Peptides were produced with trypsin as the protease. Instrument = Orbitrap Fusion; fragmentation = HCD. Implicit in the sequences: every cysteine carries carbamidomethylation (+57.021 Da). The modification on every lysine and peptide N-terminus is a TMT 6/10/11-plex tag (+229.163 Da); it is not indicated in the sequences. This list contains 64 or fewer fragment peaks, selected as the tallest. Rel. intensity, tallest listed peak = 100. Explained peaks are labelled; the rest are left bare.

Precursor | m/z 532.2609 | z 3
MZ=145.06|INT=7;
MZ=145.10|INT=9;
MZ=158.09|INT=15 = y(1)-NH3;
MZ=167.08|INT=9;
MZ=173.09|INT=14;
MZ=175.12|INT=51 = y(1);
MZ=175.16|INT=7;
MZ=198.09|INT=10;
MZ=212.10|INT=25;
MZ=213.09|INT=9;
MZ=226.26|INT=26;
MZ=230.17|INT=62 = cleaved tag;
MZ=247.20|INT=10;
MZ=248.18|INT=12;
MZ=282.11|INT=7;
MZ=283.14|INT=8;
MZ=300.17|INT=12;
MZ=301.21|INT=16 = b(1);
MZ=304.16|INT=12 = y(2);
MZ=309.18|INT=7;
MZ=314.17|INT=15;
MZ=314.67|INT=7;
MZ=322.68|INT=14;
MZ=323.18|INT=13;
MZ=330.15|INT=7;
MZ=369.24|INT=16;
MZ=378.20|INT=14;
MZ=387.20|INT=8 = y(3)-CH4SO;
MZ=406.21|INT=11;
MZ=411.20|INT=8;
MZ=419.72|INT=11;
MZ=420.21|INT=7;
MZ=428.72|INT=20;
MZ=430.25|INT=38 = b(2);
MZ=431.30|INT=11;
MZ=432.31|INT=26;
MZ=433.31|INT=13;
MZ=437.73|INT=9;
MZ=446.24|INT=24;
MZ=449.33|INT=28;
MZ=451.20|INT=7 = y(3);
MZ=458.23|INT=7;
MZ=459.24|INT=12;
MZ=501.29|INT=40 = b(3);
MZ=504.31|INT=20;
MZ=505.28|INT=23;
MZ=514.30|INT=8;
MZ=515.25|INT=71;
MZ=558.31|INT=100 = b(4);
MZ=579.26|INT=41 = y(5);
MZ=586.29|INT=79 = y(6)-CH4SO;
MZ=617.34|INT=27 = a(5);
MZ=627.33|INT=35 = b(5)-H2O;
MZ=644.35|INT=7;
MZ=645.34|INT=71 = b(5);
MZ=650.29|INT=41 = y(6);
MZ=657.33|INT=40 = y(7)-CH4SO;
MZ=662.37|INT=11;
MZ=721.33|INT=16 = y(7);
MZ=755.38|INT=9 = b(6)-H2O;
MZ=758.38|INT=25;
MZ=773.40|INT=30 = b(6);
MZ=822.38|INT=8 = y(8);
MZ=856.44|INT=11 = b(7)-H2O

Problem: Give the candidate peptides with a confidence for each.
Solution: AEAGSQTAAGAM[+15.9949]ER
Posterior probability: 99%
Not ruled out: -

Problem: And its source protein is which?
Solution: 2',5'-phosphodiesterase 12 (PDE12, Q6L8Q7), residues 24 to 37.

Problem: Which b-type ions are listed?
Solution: b1, b2, b3, b4, b5 and b6.